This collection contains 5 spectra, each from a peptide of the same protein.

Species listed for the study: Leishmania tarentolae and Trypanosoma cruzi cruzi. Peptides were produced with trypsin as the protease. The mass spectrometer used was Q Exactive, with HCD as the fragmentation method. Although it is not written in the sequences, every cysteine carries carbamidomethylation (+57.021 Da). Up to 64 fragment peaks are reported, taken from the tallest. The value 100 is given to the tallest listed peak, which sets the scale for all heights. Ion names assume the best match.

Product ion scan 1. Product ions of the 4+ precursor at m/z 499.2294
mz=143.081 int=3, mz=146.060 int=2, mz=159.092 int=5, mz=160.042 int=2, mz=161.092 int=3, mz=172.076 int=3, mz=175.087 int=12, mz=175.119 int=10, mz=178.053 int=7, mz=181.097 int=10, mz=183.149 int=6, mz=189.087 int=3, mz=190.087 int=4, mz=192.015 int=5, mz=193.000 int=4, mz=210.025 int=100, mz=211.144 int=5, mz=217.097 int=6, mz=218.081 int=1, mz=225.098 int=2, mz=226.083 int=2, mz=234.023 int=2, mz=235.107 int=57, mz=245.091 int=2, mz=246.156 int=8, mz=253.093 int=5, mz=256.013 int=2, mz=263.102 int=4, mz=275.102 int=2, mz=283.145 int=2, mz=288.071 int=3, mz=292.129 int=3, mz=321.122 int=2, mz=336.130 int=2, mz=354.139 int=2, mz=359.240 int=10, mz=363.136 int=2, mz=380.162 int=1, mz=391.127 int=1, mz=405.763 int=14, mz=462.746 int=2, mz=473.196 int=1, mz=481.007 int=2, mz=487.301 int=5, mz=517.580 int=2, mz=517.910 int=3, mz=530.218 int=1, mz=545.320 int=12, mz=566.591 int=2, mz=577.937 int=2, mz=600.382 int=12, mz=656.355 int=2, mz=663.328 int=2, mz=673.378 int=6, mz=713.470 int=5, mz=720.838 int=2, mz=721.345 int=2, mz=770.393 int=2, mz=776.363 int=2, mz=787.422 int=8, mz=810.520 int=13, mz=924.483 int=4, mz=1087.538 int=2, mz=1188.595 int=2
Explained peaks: 175.119 [y1] | 246.156 [y2] | 359.240 [y3] | 545.320 [y4] | 673.378 [y5] | 787.422 [y6] | 924.483 [y7] | 462.746 [y7²⁺] | 1087.538 [y8] | 1188.595 [y9] | 663.328 [y10²⁺] | 720.838 [y11²⁺] | 577.937 [y13³⁺] | 263.102 [b2] | 656.355 [y5-NH3] | 770.393 [y6-NH3] | 776.363 [y12-NH3²⁺] | 245.091 [b2-H2O] | 235.107 [a2] | 336.130 [int DHT-H2O] | 354.139 [int DHT] | 159.092 [imm. W] | 721.345 [y11²⁺+i]
ID: DFYQDHTYHNQWIAR
Chance of being right: 99%
Looks chimeric with: STPLLQALR/2 at m/z 499.80, with 189.087 [b2] | 487.301 [y4] | 600.382 [y5] | 713.470 [y6] | 810.520 [y7]

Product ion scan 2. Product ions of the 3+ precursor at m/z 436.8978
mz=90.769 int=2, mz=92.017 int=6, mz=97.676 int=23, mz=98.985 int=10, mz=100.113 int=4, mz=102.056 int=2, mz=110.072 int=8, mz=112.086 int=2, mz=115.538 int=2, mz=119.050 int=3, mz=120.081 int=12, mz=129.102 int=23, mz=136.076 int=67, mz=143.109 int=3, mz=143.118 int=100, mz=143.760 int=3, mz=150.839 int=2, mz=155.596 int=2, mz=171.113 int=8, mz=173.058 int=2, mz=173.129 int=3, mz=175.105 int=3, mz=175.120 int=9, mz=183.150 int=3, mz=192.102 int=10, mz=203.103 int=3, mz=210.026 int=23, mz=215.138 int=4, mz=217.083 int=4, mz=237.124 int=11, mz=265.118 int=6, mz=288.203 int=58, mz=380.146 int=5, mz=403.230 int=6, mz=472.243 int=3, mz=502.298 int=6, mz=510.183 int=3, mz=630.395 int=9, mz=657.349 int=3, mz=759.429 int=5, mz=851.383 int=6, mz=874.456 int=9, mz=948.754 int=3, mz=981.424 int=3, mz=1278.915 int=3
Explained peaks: 175.120 [y1] | 288.203 [y2] | 403.230 [y3] | 502.298 [y4] | 630.395 [y5] | 759.429 [y6] | 874.456 [y7] | 171.113 [b2] | 143.118 [a2] | 217.083 [int TD] | 237.124 [int YT-CO] | 265.118 [int YT] | 380.146 [int YTD] | 472.243 [int DEKV] | 102.056 [imm. E] | 112.086 [imm. R-NH3] | 136.076 [imm. Y]
ID: GIYTDEKVDLR
Chance of being right: 99%

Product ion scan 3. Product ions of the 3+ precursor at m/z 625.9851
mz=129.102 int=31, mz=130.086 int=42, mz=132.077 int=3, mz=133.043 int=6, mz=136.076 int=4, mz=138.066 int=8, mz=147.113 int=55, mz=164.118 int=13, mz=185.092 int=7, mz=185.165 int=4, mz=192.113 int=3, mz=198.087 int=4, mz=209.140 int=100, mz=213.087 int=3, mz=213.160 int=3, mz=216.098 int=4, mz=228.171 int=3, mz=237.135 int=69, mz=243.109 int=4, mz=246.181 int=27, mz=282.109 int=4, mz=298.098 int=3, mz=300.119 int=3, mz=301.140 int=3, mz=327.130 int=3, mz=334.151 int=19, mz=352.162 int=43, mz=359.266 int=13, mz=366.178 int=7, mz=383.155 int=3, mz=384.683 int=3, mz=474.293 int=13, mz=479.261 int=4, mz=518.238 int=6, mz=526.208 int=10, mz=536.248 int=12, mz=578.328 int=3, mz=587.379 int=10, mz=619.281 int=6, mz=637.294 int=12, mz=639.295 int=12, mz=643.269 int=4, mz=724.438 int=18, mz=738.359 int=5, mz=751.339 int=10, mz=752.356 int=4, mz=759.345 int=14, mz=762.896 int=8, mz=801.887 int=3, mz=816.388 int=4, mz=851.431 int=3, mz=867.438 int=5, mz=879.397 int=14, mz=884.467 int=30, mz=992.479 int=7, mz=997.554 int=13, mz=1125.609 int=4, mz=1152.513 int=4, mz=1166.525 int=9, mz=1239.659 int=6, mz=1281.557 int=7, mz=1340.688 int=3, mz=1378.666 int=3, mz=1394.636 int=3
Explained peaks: 147.113 [y1] | 246.181 [y2] | 359.266 [y3] | 474.293 [y4] | 587.379 [y5] | 724.438 [y6] | 884.467 [y7] | 997.554 [y8] | 1125.609 [y9] | 1239.659 [y10] | 762.896 [y13²⁺] | 237.135 [b2] | 352.162 [b3] | 536.248 [b5] | 637.294 [b6] | 751.339 [b7] | 879.397 [b8] | 992.479 [b9] | 1152.513 [b10] | 759.345 [b13²⁺] | 129.102 [y1-H2O] | 130.086 [y1-NH3] | 228.171 [y2-H2O] | 867.438 [y7-NH3] | 334.151 [b3-H2O] | 518.238 [b5-H2O] | 619.281 [b6-H2O] | 209.140 [a2] | 185.092 [int PS] | 185.165 [int IV-CO] | 198.087 [int TN-H2O] | 213.087 [int DP] | 213.160 [int IV] | 216.098 [int TN] | 243.109 [int NQ] | 282.109 [int DPS-H2O] | 298.098 [int CH] | 300.119 [int DPS] | 366.178 [int HLD] | 479.261 [int HLDI] | 526.208 [int CHLD] | 133.043 [imm. C(cam)]
ID: HVDPSTNQLCHLDIVK
Chance of being right: 99%

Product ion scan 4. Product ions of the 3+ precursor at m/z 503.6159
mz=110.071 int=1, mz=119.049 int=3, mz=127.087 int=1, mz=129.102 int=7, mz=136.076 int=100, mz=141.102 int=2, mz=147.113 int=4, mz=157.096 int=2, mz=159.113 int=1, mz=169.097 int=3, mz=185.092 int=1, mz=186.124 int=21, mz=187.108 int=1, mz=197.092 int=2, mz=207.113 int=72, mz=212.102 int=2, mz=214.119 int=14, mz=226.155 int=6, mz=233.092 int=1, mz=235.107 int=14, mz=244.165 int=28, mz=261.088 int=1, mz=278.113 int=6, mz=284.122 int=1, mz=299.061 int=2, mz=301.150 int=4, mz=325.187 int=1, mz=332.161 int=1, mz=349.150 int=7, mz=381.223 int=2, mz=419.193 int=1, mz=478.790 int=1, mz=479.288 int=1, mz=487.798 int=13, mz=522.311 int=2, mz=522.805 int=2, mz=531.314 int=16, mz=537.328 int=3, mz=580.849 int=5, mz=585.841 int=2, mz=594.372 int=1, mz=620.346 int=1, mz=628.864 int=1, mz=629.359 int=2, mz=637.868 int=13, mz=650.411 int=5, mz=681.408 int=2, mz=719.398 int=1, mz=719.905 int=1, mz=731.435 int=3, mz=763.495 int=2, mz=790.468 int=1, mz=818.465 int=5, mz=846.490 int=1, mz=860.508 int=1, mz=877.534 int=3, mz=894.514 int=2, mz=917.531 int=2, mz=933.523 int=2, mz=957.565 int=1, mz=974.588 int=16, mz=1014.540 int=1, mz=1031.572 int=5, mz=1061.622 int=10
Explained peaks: 147.113 [y1] | 244.165 [y2] | 381.223 [y3] | 537.328 [y4] | 650.411 [y5] | 763.495 [y6] | 877.534 [y7] | 974.588 [y8] | 487.798 [y8²⁺] | 1061.622 [y9] | 531.314 [y9²⁺] | 580.849 [y10²⁺] | 637.868 [y11²⁺] | 719.398 [y12²⁺] | 235.107 [b2] | 349.150 [b3] | 129.102 [y1-H2O] | 226.155 [y2-H2O] | 860.508 [y7-NH3] | 957.565 [y8-NH3] | 479.288 [y8-NH3²⁺] | 522.311 [y9-H2O²⁺] | 522.805 [y9-NH3²⁺] | 628.864 [y11-H2O²⁺] | 629.359 [y11-NH3²⁺] | 207.113 [a2] | 157.096 [int SP-CO] | 159.113 [int VS-CO] | 169.097 [int VS-H2O] | 185.092 [int SP] | 186.124 [int NV-CO] | 187.108 [int VS] | 212.102 [int PN] | 214.119 [int NV] | 278.113 [int YN] | 301.150 [int NVS] | 325.187 [int PNL] | 594.372 [int PNLLR] | 731.435 [int PNLLRH] | 110.071 [imm. H] | 136.076 [imm. Y] | 719.905 [y12²⁺+i]
ID: AYNVSPNLLRHPK
Chance of being right: 99%

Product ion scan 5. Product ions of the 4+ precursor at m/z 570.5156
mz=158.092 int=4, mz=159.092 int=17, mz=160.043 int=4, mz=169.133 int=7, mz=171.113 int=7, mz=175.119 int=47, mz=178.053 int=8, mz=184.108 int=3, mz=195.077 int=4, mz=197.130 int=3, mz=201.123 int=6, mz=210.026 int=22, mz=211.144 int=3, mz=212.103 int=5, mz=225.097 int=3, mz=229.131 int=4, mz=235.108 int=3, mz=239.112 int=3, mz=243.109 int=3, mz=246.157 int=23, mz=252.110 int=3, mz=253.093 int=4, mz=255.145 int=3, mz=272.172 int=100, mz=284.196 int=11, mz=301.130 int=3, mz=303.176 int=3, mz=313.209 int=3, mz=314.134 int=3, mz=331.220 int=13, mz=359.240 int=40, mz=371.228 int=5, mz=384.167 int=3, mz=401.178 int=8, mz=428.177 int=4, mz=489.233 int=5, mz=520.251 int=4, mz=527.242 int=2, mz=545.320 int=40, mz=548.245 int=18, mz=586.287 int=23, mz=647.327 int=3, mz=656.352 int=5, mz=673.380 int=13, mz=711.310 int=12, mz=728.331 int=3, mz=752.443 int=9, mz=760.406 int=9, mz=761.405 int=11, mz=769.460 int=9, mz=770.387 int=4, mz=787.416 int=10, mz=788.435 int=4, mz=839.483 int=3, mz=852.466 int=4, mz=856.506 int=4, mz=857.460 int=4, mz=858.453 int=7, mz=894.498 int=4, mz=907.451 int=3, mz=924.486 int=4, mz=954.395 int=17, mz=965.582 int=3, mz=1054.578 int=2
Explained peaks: 175.119 [y1] | 246.157 [y2] | 359.240 [y3] | 545.320 [y4] | 673.380 [y5] | 787.416 [y6] | 924.486 [y7] | 401.178 [b3] | 548.245 [b4] | 711.310 [b5] | 954.395 [b7] | 158.092 [y1-NH3] | 229.131 [y2-NH3] | 656.352 [y5-NH3] | 770.387 [y6-NH3] | 907.451 [y7-NH3] | 586.287 [y9-NH3²⁺] | 520.251 [a4] | 225.097 [int DH-CO] | 239.112 [int HT] | 243.109 [int NQ] | 252.110 [int HN] | 253.093 [int DH] | 301.130 [int YH] | 159.092 [imm. W]
ID: ERDFYQDHTYHNQWIAR
Chance of being right: 99%

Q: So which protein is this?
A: KOW domain-containing protein (LtaPh_2517100, A0A640KIY1, Leishmania tarentolae).

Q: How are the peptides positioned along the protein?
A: AYNVSPNLLRHPK (21-33), GIYTDEKVDLR (41-51), ERDFYQDHTYHNQWIAR (67-83), DFYQDHTYHNQWIAR (69-83), HVDPSTNQLCHLDIVK (177-192).

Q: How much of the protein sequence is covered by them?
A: The peptides cover 57 of the 293 residues, i.e. 19%.